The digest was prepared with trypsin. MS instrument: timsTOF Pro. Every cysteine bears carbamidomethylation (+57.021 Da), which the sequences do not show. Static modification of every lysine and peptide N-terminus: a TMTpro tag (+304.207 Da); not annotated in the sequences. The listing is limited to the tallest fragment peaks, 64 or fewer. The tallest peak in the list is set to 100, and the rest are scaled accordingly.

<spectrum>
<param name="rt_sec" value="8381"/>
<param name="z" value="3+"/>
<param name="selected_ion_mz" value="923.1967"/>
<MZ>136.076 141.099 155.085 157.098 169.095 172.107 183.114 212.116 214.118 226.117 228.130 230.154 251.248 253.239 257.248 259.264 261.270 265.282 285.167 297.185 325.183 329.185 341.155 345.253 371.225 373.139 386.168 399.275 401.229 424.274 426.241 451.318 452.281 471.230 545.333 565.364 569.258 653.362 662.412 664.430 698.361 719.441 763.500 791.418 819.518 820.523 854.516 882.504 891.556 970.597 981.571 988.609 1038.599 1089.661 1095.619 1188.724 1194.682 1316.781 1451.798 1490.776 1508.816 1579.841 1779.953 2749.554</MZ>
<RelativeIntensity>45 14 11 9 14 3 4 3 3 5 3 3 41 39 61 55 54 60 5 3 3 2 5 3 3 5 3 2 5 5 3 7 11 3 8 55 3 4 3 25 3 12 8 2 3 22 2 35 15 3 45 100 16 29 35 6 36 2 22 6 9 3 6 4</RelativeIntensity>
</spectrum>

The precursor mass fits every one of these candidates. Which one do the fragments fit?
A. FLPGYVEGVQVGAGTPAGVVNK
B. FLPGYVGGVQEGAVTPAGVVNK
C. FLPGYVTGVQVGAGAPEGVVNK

Option B.

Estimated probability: 0.99
Ions assigned: 136.076 immonium Y, 157.098 int VG, 169.095 int PA, 214.118 int VN, 226.117 int PAG, 386.168 int QEGA, 451.318 y(1), 452.281 b(1), 545.333 y(8)++, 565.364 b(2), 662.412 b(3), 664.430 y(3), 719.441 b(4), 763.500 y(4), 820.523 y(5), 882.504 b(5), 891.556 y(6), 981.571 b(6), 988.609 y(7), 1038.599 b(7), 1089.661 y(8), 1095.619 b(8), 1188.724 y(9), 1194.682 b(9), 1316.781 y(11), 1451.798 b(11), 1490.776 b(12)-H2O, 1508.816 b(12), 1579.841 b(13), 1779.953 b(15)